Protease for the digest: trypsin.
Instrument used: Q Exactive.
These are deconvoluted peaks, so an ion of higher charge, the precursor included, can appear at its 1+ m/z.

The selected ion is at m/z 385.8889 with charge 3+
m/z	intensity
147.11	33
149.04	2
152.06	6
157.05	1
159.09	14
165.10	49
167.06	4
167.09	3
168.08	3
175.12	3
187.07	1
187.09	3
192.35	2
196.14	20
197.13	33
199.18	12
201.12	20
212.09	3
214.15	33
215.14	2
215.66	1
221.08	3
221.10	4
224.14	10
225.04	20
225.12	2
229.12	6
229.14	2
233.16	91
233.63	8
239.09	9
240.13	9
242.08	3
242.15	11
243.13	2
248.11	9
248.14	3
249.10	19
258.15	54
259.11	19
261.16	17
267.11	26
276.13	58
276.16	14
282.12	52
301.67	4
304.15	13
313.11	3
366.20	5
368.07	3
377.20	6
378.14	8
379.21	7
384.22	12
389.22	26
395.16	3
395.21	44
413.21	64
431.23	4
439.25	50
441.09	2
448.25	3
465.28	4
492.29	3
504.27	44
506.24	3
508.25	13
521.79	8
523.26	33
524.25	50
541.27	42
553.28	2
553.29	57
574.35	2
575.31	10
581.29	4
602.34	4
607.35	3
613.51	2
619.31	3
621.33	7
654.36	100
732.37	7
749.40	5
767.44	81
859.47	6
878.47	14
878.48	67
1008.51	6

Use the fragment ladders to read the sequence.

For the precursor at m/z 385.8889 in charge state 3+, the neutral mass is 1154.645 Da.

Stepping through the y ions from the C-terminus, beginning from water plus a proton (19.018):
y1 147.11: +128.09 = K
y2 276.16: +129.05 = E
y3 413.21: +137.05 = H
y4 541.27: +128.06 = Q
y5 654.36: +113.09 = L/I
y6 767.44: +113.08 = L/I
Whole peptide (MH+) minus the last y ion: 388.21 = an open gap

Reading from the N-terminal end, the b series starts at a proton (1.007):
b2 261.16: +260.15 = perhaps F + L/I (order unknown)
b3 389.22: +128.06 = Q

From these steps alone: [260.15 Da]QLLQHEK. Mass does not tell L from I, so L stands for either.

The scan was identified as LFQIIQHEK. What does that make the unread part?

The gap of 260.15 is LF, calculated 260.152.
Calculated mass 1154.645 Da; observed 1154.645 Da.

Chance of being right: 0.99
Ion assignments: 147.11 = y1, 276.16 = y2, 413.21 = y3, 541.27 = y4, 654.36 = y5, 767.44 = y6, 384.22 = y6(2+), 448.25 = y7(2+), 521.79 = y8(2+), 261.16 = b2, 389.22 = b3, 258.15 = y2-H2O, 395.21 = y3-H2O, 523.26 = y4-H2O, 524.25 = y4-NH3, 878.47 = y7-NH3, 439.25 = y7-H2O(2+), 233.16 = a2, 214.15 = internal-QI-CO, 242.15 = internal-QI, 249.10 = internal-HE-H2O, 267.11 = internal-HE, 379.21 = internal-IQH, 395.16 = internal-QHE, 492.29 = internal-IIQH, 508.25 = internal-IQHE